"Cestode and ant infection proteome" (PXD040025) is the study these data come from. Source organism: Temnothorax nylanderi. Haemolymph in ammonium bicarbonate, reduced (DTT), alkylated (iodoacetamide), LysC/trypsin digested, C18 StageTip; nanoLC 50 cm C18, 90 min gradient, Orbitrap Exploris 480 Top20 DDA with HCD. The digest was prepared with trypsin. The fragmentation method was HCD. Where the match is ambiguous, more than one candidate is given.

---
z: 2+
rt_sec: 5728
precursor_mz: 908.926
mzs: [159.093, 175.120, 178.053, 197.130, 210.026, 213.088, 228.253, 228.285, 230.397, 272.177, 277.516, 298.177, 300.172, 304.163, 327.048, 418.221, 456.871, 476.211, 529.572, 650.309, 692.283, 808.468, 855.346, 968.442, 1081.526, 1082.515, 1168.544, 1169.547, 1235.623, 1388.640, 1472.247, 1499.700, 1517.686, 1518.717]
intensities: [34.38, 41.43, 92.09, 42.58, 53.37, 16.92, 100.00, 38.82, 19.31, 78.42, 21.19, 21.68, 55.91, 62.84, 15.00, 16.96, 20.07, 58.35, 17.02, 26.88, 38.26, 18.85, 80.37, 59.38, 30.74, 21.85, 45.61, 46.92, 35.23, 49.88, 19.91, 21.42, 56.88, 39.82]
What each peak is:
159.09,Imm-W
175.12,y(1)
272.18,a(2)
300.17,b(2)
304.16,y(2)
476.21,y(4)
692.28,y(6)
855.35,y(7)
968.44,y(8)
1081.53,y(9)
1168.54,y(10)
1169.55,y(10) M+1
1388.64,y(12)
1517.69,y(13)
Proposed sequence: LWEGYSLLYTDGDER (firm)
Elemental formula: C82H117N19O28 | Monoisotopic mass: 1815.8315 Da | Explained intensity: 53% | Backbone bonds with an ion: 10 of 14 | Measured neutral mass: 1815.837 Da | Order taken from the database: L1-W2, G4-Y5, T10-D11, G12-D13